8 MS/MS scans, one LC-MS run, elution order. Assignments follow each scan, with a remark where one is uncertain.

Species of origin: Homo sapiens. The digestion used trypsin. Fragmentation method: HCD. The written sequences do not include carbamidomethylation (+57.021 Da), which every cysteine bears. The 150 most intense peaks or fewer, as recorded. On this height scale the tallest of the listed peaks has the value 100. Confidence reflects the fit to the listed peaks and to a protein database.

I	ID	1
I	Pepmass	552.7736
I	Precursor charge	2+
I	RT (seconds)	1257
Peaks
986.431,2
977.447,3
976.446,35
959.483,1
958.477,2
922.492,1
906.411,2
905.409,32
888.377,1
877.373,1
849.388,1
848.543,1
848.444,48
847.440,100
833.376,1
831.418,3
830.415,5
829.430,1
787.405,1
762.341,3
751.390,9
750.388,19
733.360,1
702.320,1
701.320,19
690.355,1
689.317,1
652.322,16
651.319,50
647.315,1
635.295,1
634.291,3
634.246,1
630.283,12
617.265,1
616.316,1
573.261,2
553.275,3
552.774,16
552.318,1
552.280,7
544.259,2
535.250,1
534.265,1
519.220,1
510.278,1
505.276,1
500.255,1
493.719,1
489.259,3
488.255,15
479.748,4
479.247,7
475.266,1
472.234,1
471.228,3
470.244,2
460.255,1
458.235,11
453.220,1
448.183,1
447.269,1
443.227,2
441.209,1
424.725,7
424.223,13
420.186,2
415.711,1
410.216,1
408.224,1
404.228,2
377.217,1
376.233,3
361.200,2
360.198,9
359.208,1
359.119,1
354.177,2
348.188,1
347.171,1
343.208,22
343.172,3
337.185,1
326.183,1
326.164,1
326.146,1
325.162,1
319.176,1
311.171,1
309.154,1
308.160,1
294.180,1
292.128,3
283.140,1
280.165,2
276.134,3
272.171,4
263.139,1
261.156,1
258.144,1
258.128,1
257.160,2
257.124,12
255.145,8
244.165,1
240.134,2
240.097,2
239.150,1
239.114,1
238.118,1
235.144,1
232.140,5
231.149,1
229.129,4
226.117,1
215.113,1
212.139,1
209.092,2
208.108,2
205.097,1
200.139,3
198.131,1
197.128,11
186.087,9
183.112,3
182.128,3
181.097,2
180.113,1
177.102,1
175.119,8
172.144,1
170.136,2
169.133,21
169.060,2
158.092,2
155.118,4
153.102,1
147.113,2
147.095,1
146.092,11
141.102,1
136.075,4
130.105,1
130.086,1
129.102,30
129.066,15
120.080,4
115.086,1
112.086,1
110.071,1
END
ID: AGQPVYQQGR at M+1
Chance of being right: 0.85
Lower-ranked matches: none of these (prob. 0.15)
Ions assigned: y1+ = 175.119; y2+ = 232.140; y3+ = 360.198; y4+ = 488.255; y5+ = 651.319; y5++ = 326.164; y6+ = 750.388; y7+ = 847.440; y7++ = 424.223; b2+ = 129.066; b3+ = 257.124; b4+ = 354.177; y1-NH3+ = 158.092; y2-NH3+ = 215.113; y3-NH3+ = 343.172; y4-H2O+ = 470.244; y4-NH3+ = 471.228; y5-NH3+ = 634.291; y6-NH3+ = 733.360; y7-NH3+ = 830.415; y7-NH3++ = 415.711; y8-NH3+ = 958.477; b3-H2O+ = 239.114; b3-NH3+ = 240.097; a3+ = 229.129; a4+ = 326.183; parent++ = 552.280; int PV-CO = 169.133; int GQ = 186.087; int PV = 197.128; int QP = 226.117; int VY-CO = 235.144; int VY = 263.139; int GQP = 283.140; int YQ = 292.128; int YQQ = 420.186; R-NH3 immonium = 112.086; Y immonium = 136.075; int PV-CO isotope = 170.136; int PV isotope = 198.131; b3+ isotope = 258.128; y3+ isotope = 361.200; y7++ isotope = 424.725; y4-NH3+ isotope = 472.234; y4+ isotope = 489.259; y5-NH3+ isotope = 635.295; y5+ isotope = 652.322; y6+ isotope = 751.390; y7-NH3+ isotope = 831.418; y7+ isotope = 848.444; y8-NH3+ isotope = 959.483

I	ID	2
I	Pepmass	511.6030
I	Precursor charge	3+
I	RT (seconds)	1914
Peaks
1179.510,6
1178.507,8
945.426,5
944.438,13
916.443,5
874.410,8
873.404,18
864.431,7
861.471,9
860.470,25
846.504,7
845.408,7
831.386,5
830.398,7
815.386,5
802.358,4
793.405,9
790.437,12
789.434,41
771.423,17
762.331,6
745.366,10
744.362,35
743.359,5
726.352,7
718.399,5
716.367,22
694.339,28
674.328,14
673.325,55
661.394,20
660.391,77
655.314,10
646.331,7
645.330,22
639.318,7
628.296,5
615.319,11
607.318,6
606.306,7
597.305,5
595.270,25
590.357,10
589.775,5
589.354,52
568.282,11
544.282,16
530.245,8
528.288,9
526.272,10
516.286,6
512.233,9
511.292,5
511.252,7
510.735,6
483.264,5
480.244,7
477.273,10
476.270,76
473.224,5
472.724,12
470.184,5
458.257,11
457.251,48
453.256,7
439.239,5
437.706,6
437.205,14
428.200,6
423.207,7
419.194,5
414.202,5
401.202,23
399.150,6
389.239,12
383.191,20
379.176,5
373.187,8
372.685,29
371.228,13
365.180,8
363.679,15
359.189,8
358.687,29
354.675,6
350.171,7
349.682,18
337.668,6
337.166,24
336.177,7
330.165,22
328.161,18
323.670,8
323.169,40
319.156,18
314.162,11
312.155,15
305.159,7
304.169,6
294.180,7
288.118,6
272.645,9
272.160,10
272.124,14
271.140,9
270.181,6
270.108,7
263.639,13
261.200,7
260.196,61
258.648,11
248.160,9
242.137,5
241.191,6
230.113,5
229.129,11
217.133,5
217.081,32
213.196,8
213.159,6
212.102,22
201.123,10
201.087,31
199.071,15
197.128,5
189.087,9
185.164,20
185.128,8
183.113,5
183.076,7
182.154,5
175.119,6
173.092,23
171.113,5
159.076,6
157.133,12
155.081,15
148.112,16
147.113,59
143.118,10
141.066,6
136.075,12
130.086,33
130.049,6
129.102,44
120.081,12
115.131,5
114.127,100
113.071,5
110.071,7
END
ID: RKGDSEAEALSEIK
Chance of being right: 0.99
Ions assigned: y1+ = 147.113; y2+ = 260.196; y3+ = 389.239; y4+ = 476.270; y5+ = 589.354; y6+ = 660.391; y7+ = 789.434; y8+ = 860.470; b4+ = 457.251; b4++ = 229.129; b5+ = 544.282; b5++ = 272.645; b6+ = 673.325; b6++ = 337.166; b7+ = 744.362; b7++ = 372.685; b8+ = 873.404; b8++ = 437.205; b9+ = 944.438; b9++ = 472.724; y1-H2O+ = 129.102; y1-NH3+ = 130.086; y3-H2O+ = 371.228; y4-H2O+ = 458.257; y7-H2O+ = 771.423; b4-H2O+ = 439.239; b5-H2O+ = 526.272; b5-H2O++ = 263.639; b6-H2O+ = 655.314; b6-H2O++ = 328.161; b7-H2O+ = 726.352; b7-H2O++ = 363.679; b8-H2O++ = 428.200; b12-H2O++ = 628.296; a5+ = 516.286; a6+ = 645.330; a7+ = 716.367; a8+ = 845.408; a9+ = 916.443; int AL-CO = 157.133; int EA-CO = 173.092; int EA-H2O = 183.076; int LS-H2O = 183.113; int AL = 185.128; int SE-CO = 189.087; int SE-H2O = 199.071; int EA = 201.087; int LS = 201.123; int SE = 217.081; int SEA-H2O = 270.108; int AEA = 272.124; int ALS = 272.160; int SEA = 288.118; int LSE-H2O = 312.155; int LSE = 330.165; int EALS = 401.202; y2+ isotope = 261.200; b6++ isotope = 337.668; b7++ isotope = 373.187; b8++ isotope = 437.706; b9++ isotope = 473.224; y4+ isotope = 477.273; y5+ isotope = 590.357; a6+ isotope = 646.331; y6+ isotope = 661.394; b6+ isotope = 674.328; b7+ isotope = 745.366; y7+ isotope = 790.437; y8+ isotope = 861.471; b8+ isotope = 874.410

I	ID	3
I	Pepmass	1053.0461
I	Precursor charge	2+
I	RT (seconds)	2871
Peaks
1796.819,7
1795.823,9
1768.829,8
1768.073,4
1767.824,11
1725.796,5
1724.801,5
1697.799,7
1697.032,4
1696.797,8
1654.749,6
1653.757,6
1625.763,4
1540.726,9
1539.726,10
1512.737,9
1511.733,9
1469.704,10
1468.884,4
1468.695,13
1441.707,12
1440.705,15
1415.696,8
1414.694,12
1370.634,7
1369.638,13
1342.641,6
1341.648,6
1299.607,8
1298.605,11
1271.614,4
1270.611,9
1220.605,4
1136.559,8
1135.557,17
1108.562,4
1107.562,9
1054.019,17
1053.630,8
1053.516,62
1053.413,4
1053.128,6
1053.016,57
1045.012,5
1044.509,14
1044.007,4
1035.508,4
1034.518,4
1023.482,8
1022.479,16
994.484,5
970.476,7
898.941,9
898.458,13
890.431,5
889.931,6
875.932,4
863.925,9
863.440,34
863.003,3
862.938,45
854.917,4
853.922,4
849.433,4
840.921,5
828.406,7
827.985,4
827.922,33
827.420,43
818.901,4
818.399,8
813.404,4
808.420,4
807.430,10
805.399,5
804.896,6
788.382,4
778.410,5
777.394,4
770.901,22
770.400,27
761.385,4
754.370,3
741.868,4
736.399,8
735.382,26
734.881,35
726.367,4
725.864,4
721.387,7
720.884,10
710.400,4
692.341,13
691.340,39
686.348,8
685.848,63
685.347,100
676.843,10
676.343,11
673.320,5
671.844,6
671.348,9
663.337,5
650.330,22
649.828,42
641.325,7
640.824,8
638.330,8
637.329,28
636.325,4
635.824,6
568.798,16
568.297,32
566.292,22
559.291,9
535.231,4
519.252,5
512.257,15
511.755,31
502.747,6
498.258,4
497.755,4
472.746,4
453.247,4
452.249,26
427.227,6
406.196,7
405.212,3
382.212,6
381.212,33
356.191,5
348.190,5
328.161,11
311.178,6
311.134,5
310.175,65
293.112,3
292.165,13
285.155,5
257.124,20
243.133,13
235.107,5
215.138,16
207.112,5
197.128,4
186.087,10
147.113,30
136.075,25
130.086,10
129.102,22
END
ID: ELYERPPHLYAVANAAYK
Chance of being right: 0.99
Ions assigned: y1+ = 147.113; y2+ = 310.175; y3+ = 381.212; y4+ = 452.249; y5+ = 566.292; y6+ = 637.329; y7+ = 736.399; y8+ = 807.430; b2+ = 243.133; b3+ = 406.196; b5+ = 691.340; b9++ = 568.297; b10++ = 649.828; b11++ = 685.347; b12++ = 734.881; b13++ = 770.400; b14++ = 827.420; b15++ = 862.938; b16++ = 898.458; y1-H2O+ = 129.102; y1-NH3+ = 130.086; y2-H2O+ = 292.165; b9-H2O++ = 559.291; b10-H2O++ = 640.824; b11-H2O++ = 676.343; b12-NH3++ = 726.367; a2+ = 215.138; int AN = 186.087; int YA-CO = 207.112; int YA = 235.107; int ANA = 257.124; int VAN = 285.155; int YE = 293.112; int ANAA = 328.161; int LYA = 348.190; int AVAN = 356.191; int YAVA = 405.212; Y immonium = 136.075; y2+ isotope = 311.178; y3+ isotope = 382.212; b9++ isotope = 568.798; y6+ isotope = 638.330; b10-H2O++ isotope = 641.325; b10++ isotope = 650.330; b11-H2O++ isotope = 676.843; b11++ isotope = 685.848; b11++ 2nd isotope = 686.348; b5+ isotope = 692.341; b12++ isotope = 735.382; b13++ isotope = 770.901; b14++ isotope = 827.922; b15++ isotope = 863.440

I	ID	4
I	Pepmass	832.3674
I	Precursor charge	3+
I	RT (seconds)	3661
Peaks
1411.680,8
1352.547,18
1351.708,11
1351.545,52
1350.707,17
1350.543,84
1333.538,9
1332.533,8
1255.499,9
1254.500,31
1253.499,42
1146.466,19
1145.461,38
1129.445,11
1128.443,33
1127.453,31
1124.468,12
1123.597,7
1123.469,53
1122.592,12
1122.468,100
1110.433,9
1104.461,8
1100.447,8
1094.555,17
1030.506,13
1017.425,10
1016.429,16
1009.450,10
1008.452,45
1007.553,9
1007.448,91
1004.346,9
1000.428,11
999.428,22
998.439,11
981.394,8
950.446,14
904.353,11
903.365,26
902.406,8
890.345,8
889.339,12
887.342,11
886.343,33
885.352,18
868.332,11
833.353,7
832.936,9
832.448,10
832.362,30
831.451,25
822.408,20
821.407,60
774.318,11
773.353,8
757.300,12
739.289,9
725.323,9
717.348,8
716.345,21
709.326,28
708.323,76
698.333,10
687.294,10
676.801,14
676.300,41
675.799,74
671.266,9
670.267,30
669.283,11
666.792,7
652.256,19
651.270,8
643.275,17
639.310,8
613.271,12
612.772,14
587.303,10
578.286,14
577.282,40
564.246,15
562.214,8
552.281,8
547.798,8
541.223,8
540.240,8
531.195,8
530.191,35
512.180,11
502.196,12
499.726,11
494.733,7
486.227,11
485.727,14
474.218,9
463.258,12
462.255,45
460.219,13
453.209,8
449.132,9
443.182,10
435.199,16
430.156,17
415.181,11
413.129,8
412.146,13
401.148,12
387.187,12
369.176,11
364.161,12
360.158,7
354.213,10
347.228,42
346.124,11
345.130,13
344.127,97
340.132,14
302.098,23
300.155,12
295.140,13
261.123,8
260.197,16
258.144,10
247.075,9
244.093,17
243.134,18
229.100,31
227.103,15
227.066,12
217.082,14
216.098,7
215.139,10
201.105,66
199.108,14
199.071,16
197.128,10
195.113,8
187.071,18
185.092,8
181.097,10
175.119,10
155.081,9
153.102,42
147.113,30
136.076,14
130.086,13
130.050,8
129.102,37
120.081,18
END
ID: QDGEKESELEPMN[+0.9840]GEIMDDSLK
Chance of being right: 0.99
Ions assigned: y1+ = 147.113; y2+ = 260.197; y3+ = 347.228; y4+ = 462.255; y5+ = 577.282; y6+ = 708.323; y7+ = 821.407; y8+ = 950.446; y12++ = 675.799; b2+ = 244.093; b4+ = 430.156; b6+ = 687.294; b7+ = 774.318; b8+ = 903.365; y1-H2O+ = 129.102; y1-NH3+ = 130.086; y12-H2O++ = 666.792; b2-NH3+ = 227.066; b4-H2O+ = 412.146; b4-NH3+ = 413.129; b5-H2O+ = 540.240; b5-NH3+ = 541.223; b6-H2O+ = 669.283; b6-NH3+ = 670.267; b7-NH3+ = 757.300; b8-H2O+ = 885.352; b8-NH3+ = 886.343; b8-H2O++ = 443.182; b9-H2O+ = 998.439; b9-NH3+ = 999.428; b9-H2O++ = 499.726; b10-H2O++ = 564.246; b11-H2O++ = 612.772; a2+ = 216.098; parent+++ = 832.362; int GEI = 300.155; int DGE = 302.098; int PMN[+0.9840] = 344.127; int ESE = 346.124; int IMD = 360.158; int EKE-H2O = 369.176; int EKE = 387.187; int PMN[+0.9840]G = 401.148; int N[+0.9840]GEI = 415.181; int MDDS = 449.132; int EKES = 474.218; int PMN[+0.9840]GE = 530.191; int PMN[+0.9840]GEI = 643.275; int PMN[+0.9840] isotope = 345.130; y4+ isotope = 463.258; int PMN[+0.9840]GE isotope = 531.195; y5+ isotope = 578.286; b11-H2O++ isotope = 613.271; b6-NH3+ isotope = 671.266; y12++ isotope = 676.300; y12++ 2nd isotope = 676.801; y6+ isotope = 709.326; y7+ isotope = 822.408; b8-NH3+ isotope = 887.342; b9-NH3+ isotope = 1000.428

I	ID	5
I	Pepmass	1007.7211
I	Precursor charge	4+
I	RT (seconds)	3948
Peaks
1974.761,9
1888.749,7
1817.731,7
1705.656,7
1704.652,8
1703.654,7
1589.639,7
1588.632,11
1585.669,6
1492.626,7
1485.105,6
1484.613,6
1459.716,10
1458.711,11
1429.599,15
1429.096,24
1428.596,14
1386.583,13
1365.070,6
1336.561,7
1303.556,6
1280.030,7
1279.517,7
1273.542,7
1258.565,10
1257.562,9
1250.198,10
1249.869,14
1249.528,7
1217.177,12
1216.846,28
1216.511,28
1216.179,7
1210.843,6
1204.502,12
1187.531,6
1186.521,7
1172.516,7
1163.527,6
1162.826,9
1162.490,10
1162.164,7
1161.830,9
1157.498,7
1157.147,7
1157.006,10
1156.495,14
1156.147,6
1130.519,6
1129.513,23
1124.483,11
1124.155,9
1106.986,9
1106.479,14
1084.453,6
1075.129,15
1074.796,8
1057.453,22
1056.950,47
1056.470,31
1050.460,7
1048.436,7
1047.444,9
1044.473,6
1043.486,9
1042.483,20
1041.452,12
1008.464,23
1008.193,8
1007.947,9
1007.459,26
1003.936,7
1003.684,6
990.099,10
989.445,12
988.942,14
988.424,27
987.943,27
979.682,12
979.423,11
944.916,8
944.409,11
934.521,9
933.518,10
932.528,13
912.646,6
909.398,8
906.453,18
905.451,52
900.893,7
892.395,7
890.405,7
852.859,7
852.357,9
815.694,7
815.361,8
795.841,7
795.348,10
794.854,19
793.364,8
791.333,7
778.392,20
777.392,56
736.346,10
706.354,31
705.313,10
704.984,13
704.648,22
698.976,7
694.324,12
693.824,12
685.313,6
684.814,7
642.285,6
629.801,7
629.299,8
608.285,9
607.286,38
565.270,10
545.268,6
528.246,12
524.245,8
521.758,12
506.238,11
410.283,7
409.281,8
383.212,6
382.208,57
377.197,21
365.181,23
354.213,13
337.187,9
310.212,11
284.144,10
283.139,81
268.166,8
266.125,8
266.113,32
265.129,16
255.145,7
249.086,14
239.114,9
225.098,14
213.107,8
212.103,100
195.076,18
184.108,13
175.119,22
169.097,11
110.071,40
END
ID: NPAVYNFTHQGAGLNMTVHSALDSDEQSHQAVTEAMR at M+1
Chance of being right: 0.80
Lower-ranked matches: none of these (prob. 0.20)
Ions assigned: y1+ = 175.119; y3+ = 377.197; y4+ = 506.238; y5+ = 607.286; y6+ = 706.354; y7+ = 777.392; y8+ = 905.451; y9++ = 521.758; y10++ = 565.270; y11++ = 629.299; y12++ = 693.824; y14++ = 794.854; y18++ = 987.943; y19++ = 1056.470; y19+++ = 704.648; b2+ = 212.103; b3+ = 283.139; b4+ = 382.208; b5+ = 545.268; y12-H2O++ = 684.814; y18-NH3++ = 979.423; b2-NH3+ = 195.076; b3-H2O+ = 265.129; b3-NH3+ = 266.113; b4-NH3+ = 365.181; b5-NH3+ = 528.246; b6-NH3+ = 642.285; b8-NH3+ = 890.405; a2+ = 184.108; a3+ = 255.145; a4+ = 354.213; parent++++ = 1007.459; int PA = 169.097; int HS = 225.098; int TH = 239.114; int HQ = 266.125; int PAV = 268.166; int VYNF = 524.245; H immonium = 110.071; b2+ isotope = 213.107; b3+ isotope = 284.144; b4+ isotope = 383.212; y5+ isotope = 608.285; y11++ isotope = 629.801; y12-H2O++ isotope = 685.313; y12++ isotope = 694.324; y19+++ isotope = 704.984; y19+++ 2nd isotope = 705.313; y7+ isotope = 778.392; y14++ isotope = 795.348; y8+ isotope = 906.453

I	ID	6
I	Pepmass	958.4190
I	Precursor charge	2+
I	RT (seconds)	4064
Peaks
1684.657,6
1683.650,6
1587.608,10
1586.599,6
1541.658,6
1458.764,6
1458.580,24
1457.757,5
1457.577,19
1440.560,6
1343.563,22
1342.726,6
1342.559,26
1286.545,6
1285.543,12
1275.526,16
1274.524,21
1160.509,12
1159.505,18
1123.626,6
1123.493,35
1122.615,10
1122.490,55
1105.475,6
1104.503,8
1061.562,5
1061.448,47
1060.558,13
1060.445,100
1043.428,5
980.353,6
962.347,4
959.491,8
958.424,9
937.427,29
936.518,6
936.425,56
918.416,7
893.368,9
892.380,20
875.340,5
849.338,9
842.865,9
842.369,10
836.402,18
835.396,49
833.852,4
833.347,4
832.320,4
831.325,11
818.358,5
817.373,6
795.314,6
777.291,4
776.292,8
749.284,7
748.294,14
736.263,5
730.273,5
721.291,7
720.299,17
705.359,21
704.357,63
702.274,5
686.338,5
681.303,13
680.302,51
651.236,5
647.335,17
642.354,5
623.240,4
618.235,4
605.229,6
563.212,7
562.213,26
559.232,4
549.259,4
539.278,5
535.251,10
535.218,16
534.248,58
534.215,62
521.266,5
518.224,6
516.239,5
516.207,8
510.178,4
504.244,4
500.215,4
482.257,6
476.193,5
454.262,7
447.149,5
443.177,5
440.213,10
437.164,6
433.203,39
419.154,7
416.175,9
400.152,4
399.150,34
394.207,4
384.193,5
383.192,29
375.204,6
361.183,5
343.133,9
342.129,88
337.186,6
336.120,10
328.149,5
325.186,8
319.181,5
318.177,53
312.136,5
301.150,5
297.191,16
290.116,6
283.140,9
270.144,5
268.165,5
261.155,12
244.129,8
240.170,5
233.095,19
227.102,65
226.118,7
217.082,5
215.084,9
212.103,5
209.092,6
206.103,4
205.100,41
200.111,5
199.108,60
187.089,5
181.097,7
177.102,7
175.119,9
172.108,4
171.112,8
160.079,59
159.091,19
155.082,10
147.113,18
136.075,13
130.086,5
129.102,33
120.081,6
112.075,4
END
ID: MTPEN[+0.9840]GYWTMGLTDGNK
Chance of being right: 0.99
Ions assigned: y1+ = 147.113; y2+ = 261.155; y3+ = 318.177; y4+ = 433.203; y5+ = 534.248; y6+ = 647.335; y7+ = 704.357; y8+ = 835.396; y15++ = 842.369; b2+ = 233.095; y1-H2O+ = 129.102; y1-NH3+ = 130.086; y2-NH3+ = 244.129; y3-NH3+ = 301.150; y4-NH3+ = 416.175; y5-H2O+ = 516.239; y10-H2O+ = 1104.503; b2-H2O+ = 215.084; b3-H2O+ = 312.136; b7-H2O+ = 776.292; a2+ = 205.100; int TMG = 290.116; int TPE = 328.149; int N[+0.9840]GY = 336.120; int PEN[+0.9840] = 342.129; int PEN[+0.9840]G = 399.150; int TPEN[+0.9840] = 443.177; int WTMG = 476.193; int PEN[+0.9840]GY = 562.213; int PEN[+0.9840]GYW = 748.294; Y immonium = 136.075; W immonium = 159.091; a2+ isotope = 206.103; y3+ isotope = 319.181; int PEN[+0.9840] isotope = 343.133; int PEN[+0.9840]G isotope = 400.152; y5+ isotope = 535.251; int PEN[+0.9840]GY isotope = 563.212; y7+ isotope = 705.359; b7-H2O+ isotope = 777.291; y8+ isotope = 836.402; y15++ isotope = 842.865

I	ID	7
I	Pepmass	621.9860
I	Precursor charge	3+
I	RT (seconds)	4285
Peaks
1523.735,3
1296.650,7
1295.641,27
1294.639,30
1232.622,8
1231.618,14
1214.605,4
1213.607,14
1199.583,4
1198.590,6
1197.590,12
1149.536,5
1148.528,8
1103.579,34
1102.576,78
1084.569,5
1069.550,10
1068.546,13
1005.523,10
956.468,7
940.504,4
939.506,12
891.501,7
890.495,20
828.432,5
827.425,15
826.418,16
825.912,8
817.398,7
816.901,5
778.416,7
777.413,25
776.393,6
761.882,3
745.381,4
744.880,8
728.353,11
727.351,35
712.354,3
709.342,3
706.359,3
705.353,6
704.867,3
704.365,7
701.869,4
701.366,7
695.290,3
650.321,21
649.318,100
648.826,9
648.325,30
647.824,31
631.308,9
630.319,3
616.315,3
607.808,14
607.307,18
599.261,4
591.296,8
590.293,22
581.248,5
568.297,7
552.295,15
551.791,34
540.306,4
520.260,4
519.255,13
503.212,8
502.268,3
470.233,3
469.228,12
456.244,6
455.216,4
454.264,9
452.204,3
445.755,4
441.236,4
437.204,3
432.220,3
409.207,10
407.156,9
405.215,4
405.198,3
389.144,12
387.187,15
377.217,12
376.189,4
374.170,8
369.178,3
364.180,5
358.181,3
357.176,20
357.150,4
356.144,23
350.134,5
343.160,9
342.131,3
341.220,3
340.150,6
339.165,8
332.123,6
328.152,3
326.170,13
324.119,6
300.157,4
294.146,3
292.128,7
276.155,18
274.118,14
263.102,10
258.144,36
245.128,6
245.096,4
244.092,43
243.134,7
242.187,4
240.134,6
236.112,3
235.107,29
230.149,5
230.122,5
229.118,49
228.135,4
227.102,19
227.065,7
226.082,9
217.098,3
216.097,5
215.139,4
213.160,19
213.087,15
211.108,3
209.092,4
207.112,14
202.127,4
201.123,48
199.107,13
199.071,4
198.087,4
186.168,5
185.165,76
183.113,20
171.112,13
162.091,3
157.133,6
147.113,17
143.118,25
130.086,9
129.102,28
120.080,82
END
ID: LVQDLPEELVHAGWEK at M+1
Chance of being right: 0.90
Ions assigned: y1+ = 147.113; y2+ = 276.155; y4+ = 519.255; y5+ = 590.293; y6+ = 727.351; y6++ = 364.180; y7+ = 826.418; y8+ = 939.506; y9+ = 1068.546; y10+ = 1197.590; y11+ = 1294.639; y11++ = 647.824; y12++ = 704.365; y13++ = 761.882; y14++ = 825.912; b2+ = 213.160; b3+ = 341.220; b4+ = 456.244; b13++ = 701.366; y1-H2O+ = 129.102; y1-NH3+ = 130.086; y2-H2O+ = 258.144; y6-H2O+ = 709.342; y7-NH3++ = 405.198; y14-H2O++ = 816.901; y14-NH3++ = 817.398; b7-H2O+ = 777.413; a2+ = 185.165; int DLP = 326.170; int VQD = 343.160; int PEE = 356.144; int QDL = 357.176; int HAGW = 452.204; int DLPE = 455.216; int LPEE = 469.228; int PEELV = 568.297; int PEELVH = 705.353; a2+ isotope = 186.168; int PEE isotope = 357.150; int QDL isotope = 358.181; int LPEE isotope = 470.233; y4+ isotope = 520.260; y5+ isotope = 591.296; y11++ isotope = 648.325; y11++ 2nd isotope = 648.826; b13++ isotope = 701.869; y12++ isotope = 704.867; int PEELVH isotope = 706.359; y6+ isotope = 728.353; b7-H2O+ isotope = 778.416; y7+ isotope = 827.425; y7+ 2nd isotope = 828.432; y8+ isotope = 940.504; y9+ isotope = 1069.550; y10+ isotope = 1198.590; y10+ 2nd isotope = 1199.583; y11+ isotope = 1295.641; y11+ 2nd isotope = 1296.650
Probably co-isolated: LDFSGIEPDIKPFEEK, 3+, precursor 621.98. Ions: b2+ = 229.118; b3+ = 376.189; y5+ = 649.318; y7+ = 890.495; y8+ = 1005.523; y9+ = 1102.576; y10+ = 1231.618

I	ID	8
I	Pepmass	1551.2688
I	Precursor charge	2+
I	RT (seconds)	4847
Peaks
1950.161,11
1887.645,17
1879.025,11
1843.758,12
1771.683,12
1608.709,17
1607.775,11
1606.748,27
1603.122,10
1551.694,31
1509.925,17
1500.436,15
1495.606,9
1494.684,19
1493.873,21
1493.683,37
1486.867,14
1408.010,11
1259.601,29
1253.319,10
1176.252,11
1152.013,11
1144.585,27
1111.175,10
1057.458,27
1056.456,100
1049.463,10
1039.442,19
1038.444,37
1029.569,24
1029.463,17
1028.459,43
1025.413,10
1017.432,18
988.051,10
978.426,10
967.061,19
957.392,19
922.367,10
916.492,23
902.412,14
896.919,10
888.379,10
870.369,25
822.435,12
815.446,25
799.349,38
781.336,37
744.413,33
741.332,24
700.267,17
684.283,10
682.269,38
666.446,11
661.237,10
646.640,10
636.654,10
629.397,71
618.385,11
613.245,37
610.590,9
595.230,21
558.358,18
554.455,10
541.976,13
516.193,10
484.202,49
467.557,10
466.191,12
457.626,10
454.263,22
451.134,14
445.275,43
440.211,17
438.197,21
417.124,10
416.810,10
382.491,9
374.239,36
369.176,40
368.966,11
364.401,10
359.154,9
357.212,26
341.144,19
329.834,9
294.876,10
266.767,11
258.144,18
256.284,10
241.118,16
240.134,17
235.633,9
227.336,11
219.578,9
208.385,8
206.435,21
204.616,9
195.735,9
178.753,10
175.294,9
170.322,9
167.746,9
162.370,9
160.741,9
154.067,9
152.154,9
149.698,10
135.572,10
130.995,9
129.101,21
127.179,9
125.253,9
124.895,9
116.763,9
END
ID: KEPVGDDESVPENVLSFDDLTADALANLK
Chance of being right: 0.90
Ions assigned: y3+ = 374.239; y4+ = 445.275; y5+ = 558.358; y6+ = 629.397; y7+ = 744.413; y8+ = 815.446; y9+ = 916.492; y10+ = 1029.569; b2+ = 258.144; b4+ = 454.263; b7+ = 741.332; b8+ = 870.369; b9+ = 957.392; y1-H2O+ = 129.101; y3-NH3+ = 357.212; b2-H2O+ = 240.134; b2-NH3+ = 241.118; b19-NH3++ = 1028.459; int PEN = 341.144; int TADA = 359.154; int PVGD = 369.176; int GDDE = 417.124; int VPEN = 440.211; int PVGDD = 484.202; int PVGDDE = 613.245